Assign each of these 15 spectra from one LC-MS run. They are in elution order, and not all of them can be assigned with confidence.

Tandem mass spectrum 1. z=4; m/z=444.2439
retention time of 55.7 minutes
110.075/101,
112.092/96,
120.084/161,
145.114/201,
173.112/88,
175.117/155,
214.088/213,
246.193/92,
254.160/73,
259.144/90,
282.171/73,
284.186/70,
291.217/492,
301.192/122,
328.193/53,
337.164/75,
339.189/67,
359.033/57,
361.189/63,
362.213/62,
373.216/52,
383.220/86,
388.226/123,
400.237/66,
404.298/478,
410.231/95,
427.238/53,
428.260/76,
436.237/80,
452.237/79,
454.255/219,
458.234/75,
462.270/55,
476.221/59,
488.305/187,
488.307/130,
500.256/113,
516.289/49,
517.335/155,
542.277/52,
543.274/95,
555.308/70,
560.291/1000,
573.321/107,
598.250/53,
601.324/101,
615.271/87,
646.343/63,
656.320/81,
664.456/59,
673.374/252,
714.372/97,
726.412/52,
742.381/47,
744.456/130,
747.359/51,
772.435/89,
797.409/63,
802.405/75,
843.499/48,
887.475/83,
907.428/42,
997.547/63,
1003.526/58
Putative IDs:
1) [iTRAQ4plex]-RGSDLVVTAVDEGRR, probability 0.99
Modified residues: an iTRAQ 4-plex tag on the N-terminus | Calculated monoisotopic mass: 1772.9615 Da
What each peak is: y1 175.117 | y4²⁺ 259.144 | y7 802.405 | y8²⁺ 452.237 | b4 560.291 | b5 673.374 | b6 772.435 | y4-NH3 500.256 | b4-H2O 542.277 | b4-NH3 543.274

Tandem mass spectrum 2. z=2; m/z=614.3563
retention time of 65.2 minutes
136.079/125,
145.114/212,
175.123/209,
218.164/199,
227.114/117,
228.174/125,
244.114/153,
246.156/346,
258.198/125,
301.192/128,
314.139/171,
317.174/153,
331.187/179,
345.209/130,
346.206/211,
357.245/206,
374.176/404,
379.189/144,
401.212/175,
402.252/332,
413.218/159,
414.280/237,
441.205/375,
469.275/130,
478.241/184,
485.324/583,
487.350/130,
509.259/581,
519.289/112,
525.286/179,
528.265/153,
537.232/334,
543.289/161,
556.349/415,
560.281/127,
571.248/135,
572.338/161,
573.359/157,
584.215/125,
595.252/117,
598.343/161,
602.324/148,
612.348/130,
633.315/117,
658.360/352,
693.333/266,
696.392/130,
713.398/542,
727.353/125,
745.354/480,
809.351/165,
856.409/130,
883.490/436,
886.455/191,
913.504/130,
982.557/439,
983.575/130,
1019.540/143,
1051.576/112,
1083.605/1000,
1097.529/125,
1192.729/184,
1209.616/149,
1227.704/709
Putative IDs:
1) [iTRAQ4plex]-TVGIGVVGPER, probability 0.99
Modified residues: an iTRAQ 4-plex tag on the N-terminus | Calculated monoisotopic mass: 1226.7105 Da | Protein: NADH-quinone oxidoreductase subunit D (nuoD, B5EN68) | Residues: 224-234
What each peak is: y3 401.212 | y7 713.398 | y9 883.490 | y10 982.557 | b1 246.156 | b3 402.252 | y4-NH3 441.205 | a1 218.164

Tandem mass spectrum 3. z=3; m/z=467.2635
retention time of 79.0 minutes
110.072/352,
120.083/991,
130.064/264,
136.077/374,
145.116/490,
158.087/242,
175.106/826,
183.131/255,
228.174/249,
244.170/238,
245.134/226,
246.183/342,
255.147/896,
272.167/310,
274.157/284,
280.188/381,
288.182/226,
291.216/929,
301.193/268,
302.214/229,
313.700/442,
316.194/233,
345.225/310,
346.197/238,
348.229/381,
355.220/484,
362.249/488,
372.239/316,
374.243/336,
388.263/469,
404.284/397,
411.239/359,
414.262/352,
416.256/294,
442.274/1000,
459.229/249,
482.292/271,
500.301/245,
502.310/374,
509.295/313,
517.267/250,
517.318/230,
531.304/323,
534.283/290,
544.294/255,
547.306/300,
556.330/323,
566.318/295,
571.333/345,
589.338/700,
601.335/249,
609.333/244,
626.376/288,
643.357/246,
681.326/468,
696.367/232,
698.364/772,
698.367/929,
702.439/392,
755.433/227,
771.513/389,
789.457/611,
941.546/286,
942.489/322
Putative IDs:
1) [iTRAQ4plex]-ARPGGDLFGLPR, probability 0.90
Modified residues: an iTRAQ 4-plex tag on the N-terminus | Calculated monoisotopic mass: 1398.7854 Da | Protein: Polysaccharide deacetylase family protein (DN052_07060, A0A2W1KK82) | Residues: 203-214
What each peak is: y2 272.167 | y4 442.274 | y5 589.338 | y6 702.439 | b2 372.239 | b6 698.367 | y2-NH3 255.147 | b2-NH3 355.220 | b4-NH3 509.295 | b5-NH3 566.318 | b6-NH3 681.326 | Imm-F 120.083

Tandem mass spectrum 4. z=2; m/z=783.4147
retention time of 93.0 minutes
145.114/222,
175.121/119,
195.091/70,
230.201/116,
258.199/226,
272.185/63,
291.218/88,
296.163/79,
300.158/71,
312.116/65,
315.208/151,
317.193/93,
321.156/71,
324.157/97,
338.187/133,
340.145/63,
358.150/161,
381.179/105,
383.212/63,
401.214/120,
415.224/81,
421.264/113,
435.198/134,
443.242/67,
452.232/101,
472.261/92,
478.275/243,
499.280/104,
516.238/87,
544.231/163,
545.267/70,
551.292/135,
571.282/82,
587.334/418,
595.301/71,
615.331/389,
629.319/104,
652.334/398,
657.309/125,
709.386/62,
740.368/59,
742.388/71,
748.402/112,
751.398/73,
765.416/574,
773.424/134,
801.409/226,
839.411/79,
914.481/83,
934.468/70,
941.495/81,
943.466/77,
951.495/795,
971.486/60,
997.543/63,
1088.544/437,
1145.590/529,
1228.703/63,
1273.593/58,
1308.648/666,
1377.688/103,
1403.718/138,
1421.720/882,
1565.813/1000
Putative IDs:
1) [iTRAQ4plex]-LYGHWITVNYR, probability 0.99
Modified residues: an iTRAQ 4-plex tag on the N-terminus | Calculated monoisotopic mass: 1564.8272 Da | Protein: GDP-mannose 4,6-dehydratase (gmd, A0A2W1KM14) | Residues: 155-165
What each peak is: y1 175.121 | y2 338.187 | y3 452.232 | y4 551.292 | y5 652.334 | y6 765.416 | y6²⁺ 383.212 | y7 951.495 | y8 1088.544 | y9 1145.590 | y10 1308.648 | b2 421.264 | b3 478.275 | b4 615.331 | b5 801.409 | b5²⁺ 401.214 | b6 914.481 | y2-NH3 321.156 | y3-NH3 435.198 | y6-NH3 748.402 | y7-NH3 934.468 | b7-H2O 997.543 | b7-H2O²⁺ 499.280 | a1 230.201 | int(YGH) 358.150 | int(YGHW) 544.231

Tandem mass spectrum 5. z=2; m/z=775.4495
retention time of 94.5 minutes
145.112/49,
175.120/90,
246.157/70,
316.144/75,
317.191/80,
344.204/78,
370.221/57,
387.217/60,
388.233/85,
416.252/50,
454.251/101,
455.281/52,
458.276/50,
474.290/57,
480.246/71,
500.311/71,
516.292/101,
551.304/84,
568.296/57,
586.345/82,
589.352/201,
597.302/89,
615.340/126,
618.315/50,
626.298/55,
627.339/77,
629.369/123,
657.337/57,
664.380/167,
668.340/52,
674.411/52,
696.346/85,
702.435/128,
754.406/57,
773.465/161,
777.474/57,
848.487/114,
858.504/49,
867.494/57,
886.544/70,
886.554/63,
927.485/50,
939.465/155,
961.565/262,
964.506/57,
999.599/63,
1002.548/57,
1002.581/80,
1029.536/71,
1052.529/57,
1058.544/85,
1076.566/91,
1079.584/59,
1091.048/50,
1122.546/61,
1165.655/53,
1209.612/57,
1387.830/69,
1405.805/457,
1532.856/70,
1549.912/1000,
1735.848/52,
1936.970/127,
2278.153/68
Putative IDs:
1) [iTRAQ4plex]-GK[iTRAQ4plex]DLAILAFGTR, probability 0.90
Modified residues: an iTRAQ 4-plex tag on the N-terminus and an iTRAQ 4-plex tag on K2 | Calculated monoisotopic mass: 1548.9231 Da | Protein: 1-deoxy-D-xylulose-5-phosphate synthase (dxs, A0A2W1KL12) | Residues: 498-509
What each peak is: y1 175.120 | y5 551.304 | y6 664.380 | y7 777.474 | y8 848.487 | y9 961.565 | b3 589.352 | b4 702.435 | b5 773.465 | b6 886.554 | b10-NH3²⁺ 629.369

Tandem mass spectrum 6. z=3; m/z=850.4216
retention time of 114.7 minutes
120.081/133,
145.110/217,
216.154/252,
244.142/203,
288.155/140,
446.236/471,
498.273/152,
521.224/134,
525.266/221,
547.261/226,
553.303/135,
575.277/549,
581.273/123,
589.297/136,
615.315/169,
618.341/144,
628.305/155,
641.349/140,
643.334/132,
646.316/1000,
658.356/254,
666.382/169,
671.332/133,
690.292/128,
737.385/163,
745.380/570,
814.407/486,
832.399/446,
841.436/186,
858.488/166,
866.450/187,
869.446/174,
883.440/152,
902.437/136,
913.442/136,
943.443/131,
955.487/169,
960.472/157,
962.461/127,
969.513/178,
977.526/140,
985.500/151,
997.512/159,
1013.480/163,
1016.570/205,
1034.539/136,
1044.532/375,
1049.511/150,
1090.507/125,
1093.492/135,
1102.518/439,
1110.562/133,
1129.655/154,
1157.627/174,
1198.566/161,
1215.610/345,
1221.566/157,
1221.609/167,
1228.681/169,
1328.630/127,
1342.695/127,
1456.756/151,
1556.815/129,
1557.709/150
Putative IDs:
1) [iTRAQ4plex]-VSDEAVSFNQLIGRAPTGETNAE, probability 0.90
Modified residues: an iTRAQ 4-plex tag on the N-terminus | Calculated monoisotopic mass: 2548.2527 Da | Protein: Trigger factor (tig, B7J789) | Residues: 412-434
What each peak is: y11 1102.518 | y12 1215.610 | y14 1456.756 | b3 446.236 | b4 575.277 | b5 646.316 | b6 745.380 | b10 1221.566 | b15²⁺ 866.450 | y12-NH3 1198.566 | b5-H2O 628.305 | b7-H2O 814.407 | b18-NH3²⁺ 985.500 | Imm-F 120.081 | whole tag 145.110

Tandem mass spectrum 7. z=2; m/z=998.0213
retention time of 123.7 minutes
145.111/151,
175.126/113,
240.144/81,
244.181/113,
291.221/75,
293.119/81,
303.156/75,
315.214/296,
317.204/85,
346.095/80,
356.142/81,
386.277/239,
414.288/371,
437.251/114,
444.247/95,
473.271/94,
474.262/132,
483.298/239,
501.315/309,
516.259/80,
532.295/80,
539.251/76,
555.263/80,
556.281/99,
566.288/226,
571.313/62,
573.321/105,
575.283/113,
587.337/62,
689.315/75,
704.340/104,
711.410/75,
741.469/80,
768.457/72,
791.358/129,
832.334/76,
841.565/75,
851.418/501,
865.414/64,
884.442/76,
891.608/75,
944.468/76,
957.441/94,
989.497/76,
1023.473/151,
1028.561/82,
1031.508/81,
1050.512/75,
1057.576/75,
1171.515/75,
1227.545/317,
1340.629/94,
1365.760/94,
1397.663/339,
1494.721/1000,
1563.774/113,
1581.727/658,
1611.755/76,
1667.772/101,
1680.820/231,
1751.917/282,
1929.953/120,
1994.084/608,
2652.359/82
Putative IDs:
1) [iTRAQ4plex]-VAVSPGIGFGDLGDEYVR, probability 0.99
Modified residues: an iTRAQ 4-plex tag on the N-terminus | Calculated monoisotopic mass: 1994.0231 Da | Protein: Alanine transaminase (DN052_05880, A0A2W1K6B2) | Residues: 351-368
What each peak is: y3 437.251 | y4 566.288 | y7 851.418 | y9 1023.473 | y11 1227.545 | y12 1340.629 | y13 1397.663 | y14 1494.721 | y15 1581.727 | y16 1680.820 | b1 244.181 | b2 315.214 | b3 414.288 | b4 501.315 | y15-H2O 1563.774 | b4-H2O 483.298 | precursor-NH3²⁺ 989.497

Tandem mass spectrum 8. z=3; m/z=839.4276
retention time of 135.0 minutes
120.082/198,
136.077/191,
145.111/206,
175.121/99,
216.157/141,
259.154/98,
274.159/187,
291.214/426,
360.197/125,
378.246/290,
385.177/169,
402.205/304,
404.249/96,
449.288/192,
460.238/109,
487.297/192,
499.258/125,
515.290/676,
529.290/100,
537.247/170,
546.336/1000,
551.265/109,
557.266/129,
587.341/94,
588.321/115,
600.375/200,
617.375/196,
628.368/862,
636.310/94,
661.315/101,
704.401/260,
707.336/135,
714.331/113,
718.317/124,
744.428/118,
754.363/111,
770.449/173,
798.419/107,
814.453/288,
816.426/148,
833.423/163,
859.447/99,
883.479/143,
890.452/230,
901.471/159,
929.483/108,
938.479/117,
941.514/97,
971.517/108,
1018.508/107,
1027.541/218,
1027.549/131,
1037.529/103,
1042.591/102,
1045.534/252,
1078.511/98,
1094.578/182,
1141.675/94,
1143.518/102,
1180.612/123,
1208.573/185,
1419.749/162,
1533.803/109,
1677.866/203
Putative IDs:
1) [iTRAQ4plex]-EQLLWSSGYLTGFGESAPASK[iTRAQ4plex], probability 0.99
Modified residues: an iTRAQ 4-plex tag on the N-terminus and an iTRAQ 4-plex tag on K21 | Calculated monoisotopic mass: 2515.2838 Da | Protein: Sulfite reductase [NADPH] flavoprotein alpha-component (DN052_11835, A0A2W1K3P6) | Residues: 29-49
What each peak is: y1 291.214 | y2 378.246 | y3 449.288 | y4 546.336 | y5 617.375 | y6 704.401 | y8 890.452 | y9 1037.529 | y10 1094.578 | b2 402.205 | b3 515.290 | b4 628.368 | b5 814.453 | b6 901.471 | b8 1045.534 | y7-NH3 816.426 | b2-NH3 385.177 | b6-H2O 883.479 | b8-H2O 1027.541 | a3 487.297 | precursor-H2O³⁺ 833.423 | Imm-F 120.082 | Imm-Y 136.077

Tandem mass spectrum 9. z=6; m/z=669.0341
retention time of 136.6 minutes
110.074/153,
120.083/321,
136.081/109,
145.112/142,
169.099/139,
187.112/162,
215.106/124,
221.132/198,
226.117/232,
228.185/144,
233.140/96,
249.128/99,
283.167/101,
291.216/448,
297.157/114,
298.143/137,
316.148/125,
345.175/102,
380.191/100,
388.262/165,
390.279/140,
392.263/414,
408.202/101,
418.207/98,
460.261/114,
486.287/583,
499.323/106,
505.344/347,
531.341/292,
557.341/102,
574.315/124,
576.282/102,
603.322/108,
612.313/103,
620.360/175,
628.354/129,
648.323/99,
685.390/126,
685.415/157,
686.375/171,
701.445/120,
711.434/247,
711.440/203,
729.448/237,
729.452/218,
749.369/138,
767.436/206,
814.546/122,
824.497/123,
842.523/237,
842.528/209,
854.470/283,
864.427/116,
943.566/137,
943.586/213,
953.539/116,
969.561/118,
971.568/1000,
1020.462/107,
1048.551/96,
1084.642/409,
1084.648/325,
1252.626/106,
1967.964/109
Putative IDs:
1) [iTRAQ4plex]-K[iTRAQ4plex]NPTLEIPAGATVDVTFINTNK[iTRAQ4plex]GFGHSFDITK[iTRAQ4plex], probability 0.90
Modified residues: an iTRAQ 4-plex tag on the N-terminus, an iTRAQ 4-plex tag on K1, an iTRAQ 4-plex tag on K22 and an iTRAQ 4-plex tag on K32 | Calculated monoisotopic mass: 4008.1808 Da | Protein: Rusticyanin (rus, B7JAQ0) | Residues: 92-123
What each peak is: y1 291.216 | y2 392.263 | y3 505.344 | y4 620.360 | y5 767.436 | y6 854.470 | y8 1048.551 | y10 1252.626 | b2 531.341 | b4 729.448 | b5 842.528 | b6 971.568 | b6²⁺ 486.287 | b7 1084.648 | b4-H2O 711.440 | int(PAG) 226.117 | int(TVD) 316.148 | Imm-H 110.074 | Imm-F 120.083

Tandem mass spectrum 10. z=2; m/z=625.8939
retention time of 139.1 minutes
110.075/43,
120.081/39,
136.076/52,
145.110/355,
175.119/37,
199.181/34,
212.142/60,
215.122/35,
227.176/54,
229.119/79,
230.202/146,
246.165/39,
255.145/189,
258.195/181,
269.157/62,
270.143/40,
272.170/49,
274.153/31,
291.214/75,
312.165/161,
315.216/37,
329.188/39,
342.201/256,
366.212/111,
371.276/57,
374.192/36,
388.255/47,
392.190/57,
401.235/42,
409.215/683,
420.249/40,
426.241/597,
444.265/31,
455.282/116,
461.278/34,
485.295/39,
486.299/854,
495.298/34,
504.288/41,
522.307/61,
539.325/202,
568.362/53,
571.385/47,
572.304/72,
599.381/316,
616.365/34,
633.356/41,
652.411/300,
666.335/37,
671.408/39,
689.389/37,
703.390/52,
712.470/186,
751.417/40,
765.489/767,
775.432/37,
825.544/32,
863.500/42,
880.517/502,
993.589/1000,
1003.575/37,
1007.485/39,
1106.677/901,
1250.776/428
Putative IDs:
1) [iTRAQ4plex]-ILDILIPGPR, probability 0.50
2) [iTRAQ4plex]-IIDILIPGPR, probability 0.50
Mass alone cannot separate the I and L versions.
What each peak is for the leading candidate: y1 175.119 | y2 272.170 | y3 329.188 | y4 426.241 | y5 539.325 | y6 652.411 | y7 765.489 | y8 880.517 | y9 993.589 | b1 258.195 | b2 371.276 | b3 486.299 | b4 599.381 | b5 712.470 | b6 825.544 | y2-NH3 255.145 | y3-NH3 312.165 | y4-NH3 409.215 | y5-NH3 522.307 | y8-NH3 863.500 | a1 230.202 | a4 571.385 | precursor 1250.776 | int(LDI) 342.201 | int(LDIL) 455.282

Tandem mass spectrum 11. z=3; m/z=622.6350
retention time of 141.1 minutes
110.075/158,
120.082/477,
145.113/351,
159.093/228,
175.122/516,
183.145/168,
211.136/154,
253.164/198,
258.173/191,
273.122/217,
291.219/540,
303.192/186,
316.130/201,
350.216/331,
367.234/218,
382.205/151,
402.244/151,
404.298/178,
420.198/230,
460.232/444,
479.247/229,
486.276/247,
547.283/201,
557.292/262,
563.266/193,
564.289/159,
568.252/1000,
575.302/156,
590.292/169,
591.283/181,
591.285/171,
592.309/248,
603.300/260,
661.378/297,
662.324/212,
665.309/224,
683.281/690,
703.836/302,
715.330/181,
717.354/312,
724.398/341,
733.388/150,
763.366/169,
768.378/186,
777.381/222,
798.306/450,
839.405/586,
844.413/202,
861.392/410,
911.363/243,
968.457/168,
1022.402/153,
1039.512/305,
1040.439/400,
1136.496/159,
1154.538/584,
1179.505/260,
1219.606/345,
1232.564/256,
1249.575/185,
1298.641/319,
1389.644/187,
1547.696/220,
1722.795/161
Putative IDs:
1) [iTRAQ4plex]-WEPLREIDDMFDR, probability 0.99
Modified residues: an iTRAQ 4-plex tag on the N-terminus | Calculated monoisotopic mass: 1864.8900 Da | Protein: Hsp20/alpha crystallin family protein (DN052_15375, A0A2W1KDV3) | Residues: 6-18
What each peak is: y1 175.122 | y4 568.252 | y5 683.281 | y6 798.306 | y8 1040.439 | y11²⁺ 703.836 | b2 460.232 | b3 557.292 | b8²⁺ 592.309 | b9 1298.641 | y2-NH3 273.122 | y9-NH3 1179.505 | y11-NH3 1389.644 | a1 303.192 | int(PLREID) 724.398 | Imm-F 120.082 | Imm-W 159.093

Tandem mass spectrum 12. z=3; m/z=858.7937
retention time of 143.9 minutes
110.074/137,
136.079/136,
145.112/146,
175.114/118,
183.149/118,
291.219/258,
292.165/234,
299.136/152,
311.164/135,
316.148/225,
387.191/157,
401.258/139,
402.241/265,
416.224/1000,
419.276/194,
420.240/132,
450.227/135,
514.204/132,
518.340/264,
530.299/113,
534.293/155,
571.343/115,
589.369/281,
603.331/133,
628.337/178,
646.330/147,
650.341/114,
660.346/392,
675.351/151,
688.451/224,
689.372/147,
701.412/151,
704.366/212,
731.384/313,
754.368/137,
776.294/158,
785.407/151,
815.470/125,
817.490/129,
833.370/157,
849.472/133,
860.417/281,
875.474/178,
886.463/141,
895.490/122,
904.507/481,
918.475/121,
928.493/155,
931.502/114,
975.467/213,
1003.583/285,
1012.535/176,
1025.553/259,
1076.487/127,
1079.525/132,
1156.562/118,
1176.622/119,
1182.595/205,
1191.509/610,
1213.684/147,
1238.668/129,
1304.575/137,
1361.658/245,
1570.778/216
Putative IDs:
1) [iTRAQ4plex]-VGDPFAEDTDIGPLVSEVAVQK[iTRAQ4plex], probability 0.99
Modified residues: an iTRAQ 4-plex tag on the N-terminus and an iTRAQ 4-plex tag on K22 | Calculated monoisotopic mass: 2573.3468 Da | Protein: NAD-dependent succinate-semialdehyde dehydrogenase (DN052_00685, A0A2W1K4L4) | Residues: 312-333
What each peak is: y1 291.219 | y2 419.276 | y3 518.340 | y4 589.369 | y5 688.451 | y6 817.490 | y7 904.507 | y8 1003.583 | b3 416.224 | b5 660.346 | b6 731.384 | b7 860.417 | b8 975.467 | b9 1076.487 | b10 1191.509 | b12 1361.658 | y2-H2O 401.258 | y2-NH3 402.241 | y15-NH3²⁺ 849.472 | int(VSE) 316.148

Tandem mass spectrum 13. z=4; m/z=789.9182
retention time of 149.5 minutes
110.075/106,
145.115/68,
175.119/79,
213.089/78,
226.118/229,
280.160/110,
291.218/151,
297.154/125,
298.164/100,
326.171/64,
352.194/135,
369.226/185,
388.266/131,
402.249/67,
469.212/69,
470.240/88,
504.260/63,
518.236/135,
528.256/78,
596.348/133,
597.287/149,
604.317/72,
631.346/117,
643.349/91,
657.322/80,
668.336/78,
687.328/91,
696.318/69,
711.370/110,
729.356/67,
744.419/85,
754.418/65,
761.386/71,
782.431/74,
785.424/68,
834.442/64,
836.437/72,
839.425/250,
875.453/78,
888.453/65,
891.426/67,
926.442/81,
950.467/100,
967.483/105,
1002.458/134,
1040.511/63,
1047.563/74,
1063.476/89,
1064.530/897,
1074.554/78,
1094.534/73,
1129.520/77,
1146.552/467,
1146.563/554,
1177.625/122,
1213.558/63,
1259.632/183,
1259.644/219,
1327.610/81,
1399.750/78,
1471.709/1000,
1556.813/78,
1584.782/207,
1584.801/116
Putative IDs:
1) [iTRAQ4plex]-NSGDRFPLDIPDIPQAVLPQGADQVPPR, probability 0.99
Modified residues: an iTRAQ 4-plex tag on the N-terminus | Calculated monoisotopic mass: 3155.6485 Da | Protein: Uncharacterized protein (DN052_02170, A0A2W1KU75) | Residues: 159-186
What each peak is: y1 175.119 | y3 369.226 | y5 596.348 | y6 711.370 | y7 782.431 | y8 839.425 | y9 967.483 | y10 1064.530 | y11 1177.625 | b4 518.236 | b9 1146.563 | b10 1259.644 | b12 1471.709 | b13 1584.801 | y3-NH3 352.194 | y9-NH3 950.467 | b9-NH3 1129.520 | a13 1556.813 | precursor-H2O⁴⁺ 785.424 | int(PQ) 226.118 | int(PQA) 297.154 | int(PLD) 326.171

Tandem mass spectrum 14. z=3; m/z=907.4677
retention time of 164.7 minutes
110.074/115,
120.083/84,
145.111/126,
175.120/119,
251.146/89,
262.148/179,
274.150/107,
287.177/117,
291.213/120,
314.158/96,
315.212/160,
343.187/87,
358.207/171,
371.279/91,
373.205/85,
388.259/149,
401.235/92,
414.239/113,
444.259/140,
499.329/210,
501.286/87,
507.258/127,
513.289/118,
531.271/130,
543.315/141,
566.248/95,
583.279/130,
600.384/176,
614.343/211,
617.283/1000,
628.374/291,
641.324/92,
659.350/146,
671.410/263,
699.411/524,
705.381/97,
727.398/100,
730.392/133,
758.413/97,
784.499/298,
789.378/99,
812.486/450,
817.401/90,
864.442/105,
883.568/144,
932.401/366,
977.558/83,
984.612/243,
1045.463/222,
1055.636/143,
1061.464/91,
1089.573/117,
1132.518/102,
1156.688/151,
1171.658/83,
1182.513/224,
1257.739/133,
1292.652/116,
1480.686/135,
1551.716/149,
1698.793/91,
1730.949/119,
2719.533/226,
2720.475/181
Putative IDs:
1) [iTRAQ4plex]-ILQEAIPLFAGAGIHLAEDPEESR, probability 0.99
Modified residues: an iTRAQ 4-plex tag on the N-terminus | Calculated monoisotopic mass: 2719.4303 Da | Protein: ATP phosphoribosyltransferase (hisG, B5EQE6) | Residues: 14-37
What each peak is: y1 175.120 | y2 262.148 | y5 617.283 | y8 932.401 | y9 1045.463 | y10 1182.513 | y14 1480.686 | y15 1551.716 | y16 1698.793 | b2 371.279 | b3 499.329 | b4 628.374 | b5 699.411 | b6 812.486 | a5 671.410 | a6 784.499 | int(PLF) 358.207 | Imm-H 110.074 | Imm-F 120.083

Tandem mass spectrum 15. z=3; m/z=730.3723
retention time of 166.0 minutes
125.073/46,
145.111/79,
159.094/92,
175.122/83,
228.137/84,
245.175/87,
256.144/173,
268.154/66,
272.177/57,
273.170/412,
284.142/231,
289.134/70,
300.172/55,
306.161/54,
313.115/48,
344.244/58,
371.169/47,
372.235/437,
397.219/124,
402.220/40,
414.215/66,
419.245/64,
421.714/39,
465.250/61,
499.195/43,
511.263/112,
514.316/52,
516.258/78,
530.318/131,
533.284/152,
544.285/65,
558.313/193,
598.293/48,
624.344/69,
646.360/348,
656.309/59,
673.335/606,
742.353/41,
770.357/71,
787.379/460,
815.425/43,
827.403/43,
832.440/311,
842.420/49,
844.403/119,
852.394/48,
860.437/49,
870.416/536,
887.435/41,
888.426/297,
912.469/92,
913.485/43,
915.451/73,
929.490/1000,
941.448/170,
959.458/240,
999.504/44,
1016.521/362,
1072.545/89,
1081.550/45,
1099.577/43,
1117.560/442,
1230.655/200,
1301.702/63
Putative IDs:
1) [iTRAQ4plex]-QVWDNTALTSPWLNLMR, probability 0.99
Modified residues: an iTRAQ 4-plex tag on the N-terminus | Calculated monoisotopic mass: 2188.1221 Da | Protein: Transcriptional initiation protein Tat (DN052_12940, A0A2W1K142) | Residues: 101-117
What each peak is: y1 175.122 | y2 306.161 | y3 419.245 | y4 533.284 | y5 646.360 | y6 832.440 | y7 929.490 | y7²⁺ 465.250 | y8 1016.521 | y9 1117.560 | y10 1230.655 | y11 1301.702 | b1 273.170 | b2 372.235 | b3 558.313 | b4 673.335 | b5 787.379 | b6 888.426 | b7 959.458 | b8 1072.545 | y2-NH3 289.134 | y3-NH3 402.220 | y4-NH3 516.258 | y6-NH3 815.425 | y7-NH3 912.469 | y8-NH3 999.504 | y9-H2O 1099.577 | b4-NH3 656.309 | b5-NH3 770.357 | b6-H2O 870.416 | b7-H2O 941.448 | a1 245.175 | a2 344.244 | a3 530.318 | a6 860.437 | int(SPW) 371.169 | int(PWL) 397.219 | int(PWLN) 511.263 | int(PWLNL) 624.344 | Imm-W 159.094

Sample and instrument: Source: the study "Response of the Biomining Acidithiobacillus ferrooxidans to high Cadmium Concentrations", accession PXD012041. Source organism: Acidithiobacillus ferrooxidans ATCC 53993. Sample conditions: strain: ATCC 53993; material: cells; itraq mix: control (114), adapted to 100 mM CdSO4 (115), 60 min shock in 75 mM CdSO4 (116). Proteins were subjected to digestion with trypsin. Spectra from TripleTOF 5600.